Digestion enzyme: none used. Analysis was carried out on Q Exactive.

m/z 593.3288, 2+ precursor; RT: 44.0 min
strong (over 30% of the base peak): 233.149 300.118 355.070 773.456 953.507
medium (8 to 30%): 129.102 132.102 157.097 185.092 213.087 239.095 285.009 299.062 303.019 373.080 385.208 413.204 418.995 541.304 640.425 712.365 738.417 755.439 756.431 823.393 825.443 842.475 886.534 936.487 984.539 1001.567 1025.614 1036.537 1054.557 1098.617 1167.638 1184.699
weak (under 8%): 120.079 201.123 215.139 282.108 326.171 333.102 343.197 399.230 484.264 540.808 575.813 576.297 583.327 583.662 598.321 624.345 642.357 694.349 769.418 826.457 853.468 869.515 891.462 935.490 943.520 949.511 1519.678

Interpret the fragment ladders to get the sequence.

A precursor at m/z 593.3288 with charge 2+ means a neutral mass of 1184.643 Da.

For the y series, read from the C-terminus and start from water plus a proton (19.018):
y1 132.102: +113.084 = L/I
y2 233.149: +101.047 = T
y? 773.456: +540.307 = a stretch that the mass alone does not identify
y? 886.534: +113.078 = L/I
y? 1001.567: +115.033 = D
y? 1098.617: +97.050 = P
Delta (MH+ - last y): 87.03 = S

From a start of one proton (1.007), the b ions read from the N-terminal end:
b2 185.092: +184.085 = possibly P + S (order not shown)
b3 300.118: +115.026 = D
b4 413.204: +113.086 = L/I
b6 598.321: +185.117 = possibly G + K (order not shown)
b7 712.365: +114.044 = N
b8 825.443: +113.078 = L/I
b9 953.507: +128.064 = Q
b10 1054.557: +101.050 = T
From the last b ion up to MH+ less water: 113.08 = L/I

Sequence with mass gaps: SPDL<gap 185.117>NLQTL. Mass does not tell L from I, so L stands for either.

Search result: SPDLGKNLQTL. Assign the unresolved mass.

GK weighs 185.116, for the gap of 185.117.
Calculated mass 1184.640 Da; observed 1184.643 Da.

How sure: 99%
Assignments:
132.102  y1+
233.149  y2+
773.456  y7+
886.534  y8+
1001.567  y9+
1098.617  y10+
185.092  b2+
300.118  b3+
413.204  b4+
598.321  b6+
712.365  b7+
825.443  b8+
953.507  b9+
1054.557  b10+
215.139  y2-H2O+
343.197  y3-H2O+
755.439  y7-H2O+
756.431  y7-NH3+
869.515  y8-NH3+
984.539  y9-NH3+
540.808  y10-H2O++
541.304  y10-NH3++
282.108  b3-H2O+
694.349  b7-H2O+
935.490  b9-H2O+
936.487  b9-NH3+
1036.537  b10-H2O+
157.097  a2+
385.208  a4+
213.087  internal PD
326.171  internal PDL